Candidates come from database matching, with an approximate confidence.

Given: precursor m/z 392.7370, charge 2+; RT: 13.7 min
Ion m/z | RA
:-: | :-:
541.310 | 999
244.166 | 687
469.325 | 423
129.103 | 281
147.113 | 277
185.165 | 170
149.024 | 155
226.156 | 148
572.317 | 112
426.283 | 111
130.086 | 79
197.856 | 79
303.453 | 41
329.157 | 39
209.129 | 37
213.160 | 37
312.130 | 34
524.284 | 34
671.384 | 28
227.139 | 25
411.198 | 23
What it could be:
* LVGRDPK - 99%
Modified residues: none | Theoretical neutral mass: 783.4603 Da | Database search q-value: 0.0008 | Species: Homo sapiens
Fragment assignments: 129.10 -> y1-H2O; 130.09 -> y1-NH3; 147.11 -> y1; 185.17 -> a2; 213.16 -> b2; 226.16 -> y2-H2O; 227.14 -> y2-NH3; 244.17 -> y2; 329.16 -> int. GRD; 426.28 -> b4; 524.28 -> b5-NH3; 541.31 -> b5; 572.32 -> y5; 671.38 -> y6

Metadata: The analysed material came from Homo sapiens. Sample details: material: sputum. Protease for the digest: trypsin. Note that the instrument was Q Exactive HF.